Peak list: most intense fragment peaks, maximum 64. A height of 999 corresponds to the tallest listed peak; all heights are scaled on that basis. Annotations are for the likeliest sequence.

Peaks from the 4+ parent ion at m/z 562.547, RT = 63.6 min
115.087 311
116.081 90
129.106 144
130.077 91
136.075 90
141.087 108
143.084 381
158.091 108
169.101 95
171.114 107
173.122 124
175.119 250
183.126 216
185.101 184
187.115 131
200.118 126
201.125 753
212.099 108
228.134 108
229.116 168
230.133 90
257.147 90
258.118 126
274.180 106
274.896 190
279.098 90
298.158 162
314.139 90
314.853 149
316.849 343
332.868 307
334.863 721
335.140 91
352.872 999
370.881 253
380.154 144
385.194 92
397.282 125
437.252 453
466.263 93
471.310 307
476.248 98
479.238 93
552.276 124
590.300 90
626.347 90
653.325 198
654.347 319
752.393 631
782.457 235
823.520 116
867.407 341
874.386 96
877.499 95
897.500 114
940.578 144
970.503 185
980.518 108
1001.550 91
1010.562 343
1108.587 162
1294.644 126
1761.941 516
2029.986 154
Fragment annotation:
175.119: y1
437.252: y3
552.276: y4
653.325: y5
752.393: y6
867.407: y7
980.518: y8
1108.587: y9
1294.644: y11
1761.941: y15
143.084: b2
158.091: y1-NH3
115.087: a2
136.075: immonium Y
Best hit: AADIDPTLRGEKLDVTDYVR (secure, 99%)
Mods: none | Monoisotopic mass: 2246.1543 Da | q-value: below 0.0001 | Source protein: Ribosomal RNA small subunit methyltransferase A (rsmA, Q8NRY1) | Location: 263-282 | Organism: Corynebacterium glutamicum | Measured neutral mass: 2246.159 Da | Order not shown by the fragments: D3-D5, P6-R9, G10-E11, Y18-V19

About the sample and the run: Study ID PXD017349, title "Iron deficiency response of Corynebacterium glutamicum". The sample derives from Corynebacterium glutamicum ATCC 13032. Experimental condition: strain: ATCC 13032; genotype: wild type; material: cells; medium: glucose minimal medium; time: late exponential phase; treatment: regular iron; dose: 36 µM iron. Proteolysis: trypsin. The mass spectrometer used for acquisition was TripleTOF 6600.